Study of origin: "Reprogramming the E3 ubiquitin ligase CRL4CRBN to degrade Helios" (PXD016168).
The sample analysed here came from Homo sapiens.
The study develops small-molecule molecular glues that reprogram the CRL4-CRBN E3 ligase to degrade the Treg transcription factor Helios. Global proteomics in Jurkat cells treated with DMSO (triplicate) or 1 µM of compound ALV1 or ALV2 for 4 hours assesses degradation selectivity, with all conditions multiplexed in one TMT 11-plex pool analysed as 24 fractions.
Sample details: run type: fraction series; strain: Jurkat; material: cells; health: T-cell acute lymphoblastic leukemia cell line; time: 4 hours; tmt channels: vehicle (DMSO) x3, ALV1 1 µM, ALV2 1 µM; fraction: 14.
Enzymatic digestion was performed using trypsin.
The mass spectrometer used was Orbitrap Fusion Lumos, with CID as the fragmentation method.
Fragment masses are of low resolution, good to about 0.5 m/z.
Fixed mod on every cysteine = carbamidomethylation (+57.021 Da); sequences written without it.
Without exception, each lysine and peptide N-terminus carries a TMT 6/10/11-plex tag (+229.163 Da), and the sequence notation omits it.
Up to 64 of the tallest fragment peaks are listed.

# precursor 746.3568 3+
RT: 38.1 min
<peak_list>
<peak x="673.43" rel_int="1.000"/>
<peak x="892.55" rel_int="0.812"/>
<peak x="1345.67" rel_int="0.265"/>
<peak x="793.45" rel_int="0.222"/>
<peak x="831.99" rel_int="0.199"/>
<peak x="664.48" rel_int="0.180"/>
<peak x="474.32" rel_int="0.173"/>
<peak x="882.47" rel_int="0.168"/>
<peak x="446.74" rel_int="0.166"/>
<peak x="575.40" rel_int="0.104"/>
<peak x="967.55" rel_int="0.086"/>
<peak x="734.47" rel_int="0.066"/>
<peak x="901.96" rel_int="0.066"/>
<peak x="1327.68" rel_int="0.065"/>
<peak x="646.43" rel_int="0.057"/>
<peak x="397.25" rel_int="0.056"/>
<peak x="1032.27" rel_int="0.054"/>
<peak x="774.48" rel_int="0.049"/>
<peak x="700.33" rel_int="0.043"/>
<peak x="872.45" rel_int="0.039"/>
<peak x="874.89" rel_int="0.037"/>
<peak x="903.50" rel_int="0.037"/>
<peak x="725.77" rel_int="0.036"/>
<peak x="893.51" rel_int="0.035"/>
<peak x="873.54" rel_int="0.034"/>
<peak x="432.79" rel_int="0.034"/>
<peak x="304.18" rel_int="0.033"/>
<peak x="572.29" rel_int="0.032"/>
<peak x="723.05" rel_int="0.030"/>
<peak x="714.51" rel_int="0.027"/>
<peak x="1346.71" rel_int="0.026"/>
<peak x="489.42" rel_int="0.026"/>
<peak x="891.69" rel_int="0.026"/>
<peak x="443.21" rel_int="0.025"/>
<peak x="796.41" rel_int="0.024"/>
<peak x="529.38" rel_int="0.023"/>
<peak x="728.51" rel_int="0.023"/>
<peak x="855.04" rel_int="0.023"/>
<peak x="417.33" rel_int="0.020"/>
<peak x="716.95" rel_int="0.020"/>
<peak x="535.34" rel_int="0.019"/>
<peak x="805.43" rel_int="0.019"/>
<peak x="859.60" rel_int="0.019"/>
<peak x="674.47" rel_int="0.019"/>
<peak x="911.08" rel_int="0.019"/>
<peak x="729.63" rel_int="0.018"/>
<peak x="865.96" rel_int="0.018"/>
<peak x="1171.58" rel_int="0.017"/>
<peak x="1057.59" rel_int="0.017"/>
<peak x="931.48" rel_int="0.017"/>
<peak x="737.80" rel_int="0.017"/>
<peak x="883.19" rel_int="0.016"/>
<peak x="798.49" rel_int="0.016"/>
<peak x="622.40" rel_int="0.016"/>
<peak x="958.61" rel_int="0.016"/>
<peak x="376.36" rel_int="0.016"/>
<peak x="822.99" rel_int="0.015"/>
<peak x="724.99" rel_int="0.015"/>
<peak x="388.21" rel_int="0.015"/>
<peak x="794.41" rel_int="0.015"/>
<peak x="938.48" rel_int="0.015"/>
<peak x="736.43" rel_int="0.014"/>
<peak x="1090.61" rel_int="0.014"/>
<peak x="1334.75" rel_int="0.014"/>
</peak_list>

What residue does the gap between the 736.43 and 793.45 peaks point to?
The residue matching the gap of 57.02 is glycine (G), residue mass 57.02.

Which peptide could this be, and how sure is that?
SM(ox)ASGGGVPTDEEQATGLER [99%]

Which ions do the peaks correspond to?
  673.43 y12++
  892.55 b8+
  1345.67 y12+
  793.45 b7+
  831.99 b15++
  664.48 y12-H2O++
  474.32 y4+
  882.47 b16++
  446.74 b8++
  575.40 y5+
  967.55 b18++
  901.96 b17-H2O++
  1327.68 y12-H2O+
  646.43 y6+
  1032.27 b19++
  774.48 y7+
  903.50 y8+
  893.51 b8+ isotope
  304.18 y2+
  723.05 y13++
  1346.71 y12+ isotope
  796.41 b14++
  417.33 y3+
  535.34 b3+
  622.40 b4+
  794.41 b7+ isotope
  736.43 b6+
  1090.61 b10+

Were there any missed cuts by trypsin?
Missed sites: 0.

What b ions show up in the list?
b3, b4, b6, b7, b8, b10, b14, b15, b16, b18 and b19.